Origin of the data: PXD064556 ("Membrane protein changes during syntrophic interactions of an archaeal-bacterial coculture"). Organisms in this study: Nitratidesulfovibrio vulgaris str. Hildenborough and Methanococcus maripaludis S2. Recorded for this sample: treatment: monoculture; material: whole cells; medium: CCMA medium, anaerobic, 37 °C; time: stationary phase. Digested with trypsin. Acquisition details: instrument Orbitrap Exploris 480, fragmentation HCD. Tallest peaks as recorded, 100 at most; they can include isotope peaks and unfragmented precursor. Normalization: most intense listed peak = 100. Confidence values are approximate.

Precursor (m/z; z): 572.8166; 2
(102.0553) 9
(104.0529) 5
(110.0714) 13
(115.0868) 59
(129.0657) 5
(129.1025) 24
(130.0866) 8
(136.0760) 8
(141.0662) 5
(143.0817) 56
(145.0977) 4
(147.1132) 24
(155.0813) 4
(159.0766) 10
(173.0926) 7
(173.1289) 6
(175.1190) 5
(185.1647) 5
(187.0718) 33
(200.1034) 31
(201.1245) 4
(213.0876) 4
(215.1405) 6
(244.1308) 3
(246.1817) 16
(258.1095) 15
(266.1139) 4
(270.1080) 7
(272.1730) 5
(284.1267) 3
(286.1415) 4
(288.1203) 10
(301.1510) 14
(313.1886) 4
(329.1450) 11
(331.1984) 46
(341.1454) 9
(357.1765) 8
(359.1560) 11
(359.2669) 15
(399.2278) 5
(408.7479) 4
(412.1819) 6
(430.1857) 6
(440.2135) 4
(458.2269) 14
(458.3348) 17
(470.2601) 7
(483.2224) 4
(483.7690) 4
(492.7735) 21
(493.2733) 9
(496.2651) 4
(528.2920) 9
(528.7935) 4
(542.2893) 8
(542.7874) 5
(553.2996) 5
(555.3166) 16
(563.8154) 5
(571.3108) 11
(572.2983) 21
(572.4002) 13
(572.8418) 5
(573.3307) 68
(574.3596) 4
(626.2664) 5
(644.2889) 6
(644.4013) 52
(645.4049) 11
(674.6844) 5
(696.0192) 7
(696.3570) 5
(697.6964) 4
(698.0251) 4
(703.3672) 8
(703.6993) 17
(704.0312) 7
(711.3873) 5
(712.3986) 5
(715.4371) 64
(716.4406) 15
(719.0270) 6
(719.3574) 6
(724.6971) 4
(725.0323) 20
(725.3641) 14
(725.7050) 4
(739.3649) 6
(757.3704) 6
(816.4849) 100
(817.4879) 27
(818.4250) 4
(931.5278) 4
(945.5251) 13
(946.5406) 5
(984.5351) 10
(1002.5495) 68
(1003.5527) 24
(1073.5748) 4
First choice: AAGETAADVIVK [very high]
Calculated mass: 1143.6136 Da; Precursor mass error: +4.4 ppm; Intensity explained: 64%; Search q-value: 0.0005; Source protein: 3-isopropylmalate dehydrogenase (leuB, Q6LZT4); Location: 68-79; Precursor neutral mass: 1143.619 Da; Termini: one end was not made by the enzyme
Labelled peaks: 816.48 (y8+) | 1002.55 (y10+) | 715.44 (y7+) | 115.09 (a2+) | 143.08 (b2+) | 644.40 (y6+) | 187.07 (internal GE) | 200.10 (b3+) | 817.49 (y8+ M+1) | 129.10 (y1-H2O+) | 1003.55 (y10+ M+1) | 147.11 (y1+) | 492.77 (y10-H2O++) | 458.33 (y4+) | 246.18 (y2+) | 359.27 (y3+) | 716.44 (y7+ M+1) | 258.11 (internal AGE) | 301.15 (a4+) | 945.53 (y9+) | 359.16 (internal AGET) | 329.15 (b4+) | 645.40 (y6+ M+1) | 984.54 (y10-H2O+) | 159.08 (internal GE-CO) | 288.12 (internal GET) | 102.06 (imm E) | 493.27 (y10-H2O++ M+1) | 528.29 (y11-H2O++) | 357.18 (internal AADV) | 130.09 (y1-NH3+) | 270.11 (internal GET-H2O) | 173.09 (internal TA) | 412.18 (b5-H2O+) | 399.23 (internal ADVI) | 129.07 (internal AG) | 563.82 (precursor-H2O++) | 155.08 (internal TA-H2O) | 408.75 (y8++) | 286.14 (internal ADV) | 528.79 (y11-H2O++ M+1) | 145.10 (internal TA-CO) | 483.22 (b6-H2O+) | 244.13 (internal TAA)